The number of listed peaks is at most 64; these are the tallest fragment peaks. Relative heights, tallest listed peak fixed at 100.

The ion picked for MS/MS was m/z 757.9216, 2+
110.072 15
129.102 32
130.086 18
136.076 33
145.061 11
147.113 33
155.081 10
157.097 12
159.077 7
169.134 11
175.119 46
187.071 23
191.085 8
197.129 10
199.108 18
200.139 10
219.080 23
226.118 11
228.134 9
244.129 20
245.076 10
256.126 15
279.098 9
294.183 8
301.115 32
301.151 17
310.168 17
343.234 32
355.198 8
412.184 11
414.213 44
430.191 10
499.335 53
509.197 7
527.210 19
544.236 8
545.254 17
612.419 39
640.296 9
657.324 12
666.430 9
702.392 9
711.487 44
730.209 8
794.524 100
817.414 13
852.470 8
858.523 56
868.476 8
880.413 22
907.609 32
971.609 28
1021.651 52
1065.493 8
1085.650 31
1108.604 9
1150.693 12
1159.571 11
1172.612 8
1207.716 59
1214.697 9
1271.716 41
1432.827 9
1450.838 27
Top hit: SGVGENIM(+15.99)VIRPVK (prob. 0.99)
Mods: oxidation on M8
Molecular formula: C65H115N19O20S
Precursor mass error: -0.0 ppm
Bonds covered: 11 of 13
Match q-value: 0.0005
Observed mass: 1513.829 Da
Peak labels:
110.072 15 unassigned
129.102 32 y(1)-H2O+
130.086 18 y(1)-NH3+
136.076 33 unassigned
145.061 11 b(2)+
147.113 33 y(1)+
155.081 10 unassigned
157.097 12 unassigned
159.077 7 unassigned
169.134 11 unassigned
175.119 46 unassigned
187.071 23 unassigned
191.085 8 unassigned
197.129 10 unassigned
199.108 18 unassigned
200.139 10 unassigned
219.080 23 unassigned
226.118 11 b(3)-H2O+
228.134 9 unassigned
244.129 20 b(3)+
245.076 10 unassigned
256.126 15 unassigned
279.098 9 unassigned
294.183 8 unassigned
301.115 32 GEN internal
301.151 17 b(4)+
310.168 17 unassigned
343.234 32 y(3)+
355.198 8 unassigned
412.184 11 b(5)-H2O+
414.213 44 unassigned
430.191 10 b(5)+
499.335 53 y(4)+
509.197 7 unassigned
527.210 19 b(6)-NH3+
544.236 8 b(6)+
545.254 17 unassigned
612.419 39 y(5)+
640.296 9 b(7)-NH3+
657.324 12 b(7)+
666.430 9 unassigned
702.392 9 unassigned
711.487 44 y(6)+
730.209 8 unassigned
794.524 100 y(7)-CH4SO+
817.414 13 unassigned
852.470 8 unassigned
858.523 56 y(7)+
868.476 8 unassigned
880.413 22 unassigned
907.609 32 y(8)-CH4SO+
971.609 28 y(8)+
1021.651 52 y(9)-CH4SO+
1065.493 8 unassigned
1085.650 31 y(9)+
1108.604 9 b(11)-CH4SO+
1150.693 12 y(10)-CH4SO+
1159.571 11 unassigned
1172.612 8 b(11)+
1207.716 59 y(11)-CH4SO+
1214.697 9 y(10)+
1271.716 41 y(11)+
1432.827 9 unassigned
1450.838 27 unassigned

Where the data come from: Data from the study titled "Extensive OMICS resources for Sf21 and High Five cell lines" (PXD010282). Species in the dataset: Spodoptera frugiperda and Trichoplusia ni. The sample: strain: Sf21; material: cells; extract: tryptic peptides, high pH reversed-phase prefractionated; method: MaxQuant Andromeda peak list, HCD FTMS. The digesting enzyme was trypsin. Fragment m/z values are singly charged equivalents where a charge could be assigned, and as recorded otherwise.